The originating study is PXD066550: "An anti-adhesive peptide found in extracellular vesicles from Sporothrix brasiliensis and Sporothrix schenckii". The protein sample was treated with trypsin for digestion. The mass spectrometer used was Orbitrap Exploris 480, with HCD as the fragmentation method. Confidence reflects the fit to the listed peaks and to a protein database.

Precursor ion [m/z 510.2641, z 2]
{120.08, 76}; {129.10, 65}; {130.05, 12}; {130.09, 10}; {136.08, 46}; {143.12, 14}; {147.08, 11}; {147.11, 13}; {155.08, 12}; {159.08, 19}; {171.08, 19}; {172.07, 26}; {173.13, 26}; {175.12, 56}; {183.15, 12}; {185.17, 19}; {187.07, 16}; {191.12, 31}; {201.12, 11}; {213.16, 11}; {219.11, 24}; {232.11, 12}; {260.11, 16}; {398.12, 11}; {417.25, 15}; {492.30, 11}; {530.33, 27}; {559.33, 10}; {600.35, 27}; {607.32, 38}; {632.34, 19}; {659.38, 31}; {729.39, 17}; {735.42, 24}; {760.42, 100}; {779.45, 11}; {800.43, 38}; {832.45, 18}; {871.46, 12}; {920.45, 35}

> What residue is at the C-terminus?
Arginine, written R.

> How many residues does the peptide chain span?
8 residues.

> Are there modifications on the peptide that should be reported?
Modified: yes (carbamidomethylation on C2).

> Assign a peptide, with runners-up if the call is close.
VC[Carbamidomethyl]TELIER (very strong)

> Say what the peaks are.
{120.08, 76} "none"; {129.10, 65} "none"; {130.05, 12} "none"; {130.09, 10} "none"; {136.08, 46} "none"; {143.12, 14} "none"; {147.08, 11} "none"; {147.11, 13} "none"; {155.08, 12} "none"; {159.08, 19} "none"; {171.08, 19} "none"; {172.07, 26} "none"; {173.13, 26} "none"; {175.12, 56} "y1"; {183.15, 12} "none"; {185.17, 19} "none"; {187.07, 16} "none"; {191.12, 31} "none"; {201.12, 11} "none"; {213.16, 11} "none"; {219.11, 24} "none"; {232.11, 12} "a2"; {260.11, 16} "b2"; {398.12, 11} "none"; {417.25, 15} "y3"; {492.30, 11} "none"; {530.33, 27} "y4"; {559.33, 10} "none"; {600.35, 27} "none"; {607.32, 38} "none"; {632.34, 19} "none"; {659.38, 31} "y5"; {729.39, 17} "none"; {735.42, 24} "none"; {760.42, 100} "y6"; {779.45, 11} "none"; {800.43, 38} "none"; {832.45, 18} "none"; {871.46, 12} "none"; {920.45, 35} "y7"